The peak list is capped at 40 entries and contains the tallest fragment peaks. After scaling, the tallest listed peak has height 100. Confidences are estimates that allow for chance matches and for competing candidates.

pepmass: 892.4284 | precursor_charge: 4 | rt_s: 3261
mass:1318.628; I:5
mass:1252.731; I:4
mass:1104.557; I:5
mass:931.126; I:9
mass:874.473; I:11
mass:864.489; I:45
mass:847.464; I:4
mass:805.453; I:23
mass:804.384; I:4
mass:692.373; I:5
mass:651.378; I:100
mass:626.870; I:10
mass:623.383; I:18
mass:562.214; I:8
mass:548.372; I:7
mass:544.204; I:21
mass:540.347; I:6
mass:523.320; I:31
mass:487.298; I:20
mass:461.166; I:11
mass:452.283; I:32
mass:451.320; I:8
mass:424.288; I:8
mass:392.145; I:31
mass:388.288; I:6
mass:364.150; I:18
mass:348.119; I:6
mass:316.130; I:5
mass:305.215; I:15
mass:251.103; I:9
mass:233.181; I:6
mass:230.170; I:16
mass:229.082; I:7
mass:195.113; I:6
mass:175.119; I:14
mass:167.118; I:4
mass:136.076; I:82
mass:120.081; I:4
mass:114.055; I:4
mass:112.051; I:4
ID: (ac)-ADYSTVPPPSSGSAGGGGGGGGGGGVNDAFK(tmtpro)DALQR, probability 60%
Neutral mass: 3565.684 Da
Labelled peaks: 114.055 -> b1, 120.081 -> F immonium, 136.076 -> Y immonium, 175.119 -> y1, 229.082 -> b2, 305.215 -> whole tag, 364.150 -> a3, 392.145 -> b3, 461.166 -> b4-H2O, 487.298 -> y4, 562.214 -> b5-H2O, 626.870 -> y8²⁺, 931.126 -> y29³⁺, 1104.557 -> y22²⁺, 1252.731 -> y8

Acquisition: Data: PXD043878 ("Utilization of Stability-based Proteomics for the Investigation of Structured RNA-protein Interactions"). The sample was sourced from Homo sapiens. Sample details: strain: LNCaP; material: nuclear lysate. Protease used: trypsin. Acquired on Orbitrap Exploris 480 with HCD.